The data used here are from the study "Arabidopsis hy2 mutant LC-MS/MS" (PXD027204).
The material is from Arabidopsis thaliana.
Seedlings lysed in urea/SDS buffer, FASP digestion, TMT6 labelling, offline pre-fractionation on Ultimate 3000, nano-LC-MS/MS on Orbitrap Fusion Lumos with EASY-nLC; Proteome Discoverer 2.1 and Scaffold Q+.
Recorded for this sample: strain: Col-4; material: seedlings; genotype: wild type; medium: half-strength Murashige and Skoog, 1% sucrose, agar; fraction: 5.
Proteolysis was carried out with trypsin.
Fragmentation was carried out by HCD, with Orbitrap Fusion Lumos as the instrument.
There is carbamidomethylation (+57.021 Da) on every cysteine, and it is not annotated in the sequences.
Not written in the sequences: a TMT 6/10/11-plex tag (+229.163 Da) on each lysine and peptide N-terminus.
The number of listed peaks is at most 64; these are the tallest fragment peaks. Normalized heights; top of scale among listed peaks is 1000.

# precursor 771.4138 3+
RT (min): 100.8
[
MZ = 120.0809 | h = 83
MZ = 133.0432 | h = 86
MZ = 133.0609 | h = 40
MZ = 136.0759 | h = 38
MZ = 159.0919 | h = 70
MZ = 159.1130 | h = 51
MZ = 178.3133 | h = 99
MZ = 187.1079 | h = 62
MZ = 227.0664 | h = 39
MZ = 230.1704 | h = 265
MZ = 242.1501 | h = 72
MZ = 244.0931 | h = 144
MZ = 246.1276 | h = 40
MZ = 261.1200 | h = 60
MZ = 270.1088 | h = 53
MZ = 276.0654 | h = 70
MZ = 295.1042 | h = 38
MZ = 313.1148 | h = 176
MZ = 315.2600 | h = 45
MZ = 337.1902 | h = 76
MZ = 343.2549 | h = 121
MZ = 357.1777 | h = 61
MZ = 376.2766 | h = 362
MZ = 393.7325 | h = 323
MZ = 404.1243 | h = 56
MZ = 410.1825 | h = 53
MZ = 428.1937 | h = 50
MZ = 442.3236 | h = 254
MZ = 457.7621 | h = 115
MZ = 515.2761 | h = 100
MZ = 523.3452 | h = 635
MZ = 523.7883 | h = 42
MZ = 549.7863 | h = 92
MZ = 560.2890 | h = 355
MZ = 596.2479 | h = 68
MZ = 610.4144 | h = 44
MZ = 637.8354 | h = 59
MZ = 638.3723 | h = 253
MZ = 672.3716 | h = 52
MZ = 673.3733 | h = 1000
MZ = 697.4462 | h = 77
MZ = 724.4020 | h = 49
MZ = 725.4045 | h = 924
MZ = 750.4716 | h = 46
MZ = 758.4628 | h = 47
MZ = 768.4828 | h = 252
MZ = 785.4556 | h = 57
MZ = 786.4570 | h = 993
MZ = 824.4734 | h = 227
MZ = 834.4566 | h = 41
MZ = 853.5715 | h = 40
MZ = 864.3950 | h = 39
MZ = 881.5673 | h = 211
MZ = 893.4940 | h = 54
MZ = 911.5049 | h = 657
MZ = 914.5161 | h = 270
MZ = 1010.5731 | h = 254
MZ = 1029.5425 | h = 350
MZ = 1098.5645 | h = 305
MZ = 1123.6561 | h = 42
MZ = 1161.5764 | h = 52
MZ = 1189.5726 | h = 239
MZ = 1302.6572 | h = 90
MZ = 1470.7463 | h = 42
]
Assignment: SAGDLLQDCLVSVSDFK
ID confidence: 99%
Share of listed intensity explained: 70%
Protein: AP-5 complex subunit beta-like protein (At3g19870, Q9LT22)
Position in protein: 413-429
Protein's organism: Arabidopsis thaliana
Stretches of unproven order: S1-D4
Annotated peaks: {"376.28": "y1", "523.35": "y2", "638.37": "y3", "725.40": "y4", "824.47": "y5", "911.50": "y6", "1010.57": "y7", "1123.66": "y8", "560.29": "b4", "673.37": "b5", "786.46": "b6", "914.52": "b7", "1029.54": "b8", "1189.57": "b9", "1302.66": "b10", "893.49": "y6-H2O", "1470.75": "b12-H2O", "758.46": "a6", "1161.58": "a9", "159.11": "int VS-CO", "187.11": "int VS", "242.15": "int LQ", "244.09": "int QD", "276.07": "int DC", "357.18": "int LQD", "404.12": "int QDC", "120.08": "Imm-F", "133.04": "Imm-C(cam)", "230.17": "whole tag"}